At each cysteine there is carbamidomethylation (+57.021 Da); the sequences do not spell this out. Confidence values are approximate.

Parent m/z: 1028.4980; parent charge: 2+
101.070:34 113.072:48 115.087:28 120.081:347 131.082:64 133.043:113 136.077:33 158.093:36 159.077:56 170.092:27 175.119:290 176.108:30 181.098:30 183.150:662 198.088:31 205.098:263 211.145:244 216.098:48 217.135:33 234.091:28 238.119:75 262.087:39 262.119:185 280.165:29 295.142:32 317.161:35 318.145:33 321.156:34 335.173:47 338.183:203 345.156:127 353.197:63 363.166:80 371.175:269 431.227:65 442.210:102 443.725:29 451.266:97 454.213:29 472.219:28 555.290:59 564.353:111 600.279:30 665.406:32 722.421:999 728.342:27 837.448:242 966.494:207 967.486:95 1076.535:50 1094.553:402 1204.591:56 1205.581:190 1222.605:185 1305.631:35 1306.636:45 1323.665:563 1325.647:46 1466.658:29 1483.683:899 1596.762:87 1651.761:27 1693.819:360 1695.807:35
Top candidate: FGGTPICTQQEDGTLLYR
Conf.: very strong
Formula: C89H138N24O30S; Calculated mass: 2054.9731 Da; Bonds covered: 16 of 17; Protein: Alpha-1,4 glucan phosphorylase (HMPREF9195_00355, A0AA87NN68); Neutral mass: 2054.981 Da
Interpreted peaks: y1 = 175.119, y2 = 338.183, y3 = 451.266, y4 = 564.353, y5 = 665.406, y6 = 722.421, y7 = 837.448, y8 = 966.494, y9 = 1094.553, y10 = 1222.605, y11 = 1323.665, y12 = 1483.683, y13 = 1596.762, y14 = 1693.819, b2 = 205.098, b3 = 262.119, b4 = 363.166, y1-NH3 = 158.093, y2-NH3 = 321.156, y9-H2O = 1076.535, y10-H2O = 1204.591, y10-NH3 = 1205.581, y11-H2O = 1305.631, y11-NH3 = 1306.636, y12-NH3 = 1466.658, b4-H2O = 345.156, b5-H2O = 442.210, b6-H2O = 555.290, a4 = 335.173, internal GT-CO = 131.082, internal GT = 159.077, internal PI-CO = 183.150, internal GGT-H2O = 198.088, internal PI = 211.145, internal GGT = 216.098, internal CT-CO = 234.091, internal CT = 262.087, internal PIC = 371.175, internal TPIC = 472.219, internal PICTQ = 600.279, internal PICTQQ = 728.342, imm(Q) = 101.070, imm(F) = 120.081, imm(C(cam)) = 133.043, imm(Y) = 136.077

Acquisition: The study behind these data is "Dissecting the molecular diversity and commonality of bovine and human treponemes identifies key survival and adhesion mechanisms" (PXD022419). The enzyme used for digestion was trypsin. The instrument used was Q Exactive.